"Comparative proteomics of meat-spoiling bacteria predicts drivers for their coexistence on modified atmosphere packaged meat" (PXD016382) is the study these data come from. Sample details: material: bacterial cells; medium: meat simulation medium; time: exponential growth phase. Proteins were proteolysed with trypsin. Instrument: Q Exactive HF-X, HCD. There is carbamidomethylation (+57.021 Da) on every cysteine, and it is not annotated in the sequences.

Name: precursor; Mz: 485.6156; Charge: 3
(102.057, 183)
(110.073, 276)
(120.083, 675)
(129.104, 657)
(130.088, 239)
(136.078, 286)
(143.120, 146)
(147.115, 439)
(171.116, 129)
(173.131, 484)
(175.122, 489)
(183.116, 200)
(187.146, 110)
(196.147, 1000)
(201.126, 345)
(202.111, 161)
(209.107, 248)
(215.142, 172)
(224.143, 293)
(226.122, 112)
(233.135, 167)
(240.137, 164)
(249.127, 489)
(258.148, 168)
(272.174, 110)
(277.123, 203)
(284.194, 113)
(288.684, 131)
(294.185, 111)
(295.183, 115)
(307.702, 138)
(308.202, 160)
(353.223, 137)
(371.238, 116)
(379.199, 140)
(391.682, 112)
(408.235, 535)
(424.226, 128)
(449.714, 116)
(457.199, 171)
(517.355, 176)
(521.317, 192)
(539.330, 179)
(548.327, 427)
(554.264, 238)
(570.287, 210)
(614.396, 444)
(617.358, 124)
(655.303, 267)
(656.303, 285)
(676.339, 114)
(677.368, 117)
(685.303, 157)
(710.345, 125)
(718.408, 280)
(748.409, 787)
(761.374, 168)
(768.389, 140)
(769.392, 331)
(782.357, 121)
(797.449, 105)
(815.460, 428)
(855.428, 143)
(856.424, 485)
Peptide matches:
1) EKLPATPTEEIVK (0.99)
Modified residues: none; Chemical formula: C65H111N15O22; Calculated mass: 1453.8028 Da; Precursor error: +15.2 ppm; Explained intensity: 24%; Bonds covered: 7 of 12; From protein: ATP-dependent Clp protease ATP-binding subunit (CKN69_08040, A0A5F0MEA2); Location: 728-740; Neutral mass: 1453.825 Da; Order taken from the database: E1-K2, P4-A5, E9-V12
Ions assigned: 147.12: y1; 617.36: y5; 718.41: y6; 815.46: y7; 408.24: y7^2; 258.15: b2; 371.24: b3; 539.33: b5; 129.10: y1-H2O; 130.09: y1-NH3; 797.45: y7-H2O; 240.14: b2-H2O; 353.22: b3-H2O; 521.32: b5-H2O; 102.06: a1
Likely co-fragmented peptide: FKDADVPMTYDR/3 at m/z 486.57, with 175.12: y1; 554.26: y4; 676.34: b6; 685.30: y5; 782.36: y6